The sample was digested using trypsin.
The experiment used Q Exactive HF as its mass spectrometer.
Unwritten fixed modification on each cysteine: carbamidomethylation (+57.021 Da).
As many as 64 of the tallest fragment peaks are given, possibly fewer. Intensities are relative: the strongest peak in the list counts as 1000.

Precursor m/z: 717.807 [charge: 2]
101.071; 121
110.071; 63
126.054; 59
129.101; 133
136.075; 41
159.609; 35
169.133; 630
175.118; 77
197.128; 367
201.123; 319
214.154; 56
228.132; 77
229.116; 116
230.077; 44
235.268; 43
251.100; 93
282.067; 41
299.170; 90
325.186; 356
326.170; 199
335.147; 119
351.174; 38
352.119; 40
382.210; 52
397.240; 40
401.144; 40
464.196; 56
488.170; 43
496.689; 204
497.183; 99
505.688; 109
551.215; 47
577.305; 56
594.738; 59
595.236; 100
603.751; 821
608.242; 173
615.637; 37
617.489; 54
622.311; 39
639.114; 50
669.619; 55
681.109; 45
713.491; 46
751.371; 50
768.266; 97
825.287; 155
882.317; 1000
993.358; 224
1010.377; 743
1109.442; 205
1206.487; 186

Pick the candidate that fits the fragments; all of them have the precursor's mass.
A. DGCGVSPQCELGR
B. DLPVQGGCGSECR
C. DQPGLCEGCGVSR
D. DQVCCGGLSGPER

Option B: DLPVQGGCGSECR.

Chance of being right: 99%
What each peak is:
  101.07 imm. Q
  169.13 int PV-CO
  175.12 y1
  197.13 int PV
  201.12 a2
  228.13 int VQ
  229.12 b2
  325.19 int PVQ
  326.17 b3
  335.15 y2
  464.20 y3
  496.69 y9-H2O++
  497.18 y9-NH3++
  505.69 y9++
  551.22 y4
  594.74 y11-H2O++
  595.24 y11-NH3++
  603.75 y11++
  608.24 y5
  768.27 y6
  825.29 y7
  882.32 y8
  993.36 y9-NH3
  1010.38 y9
  1109.44 y10
  1206.49 y11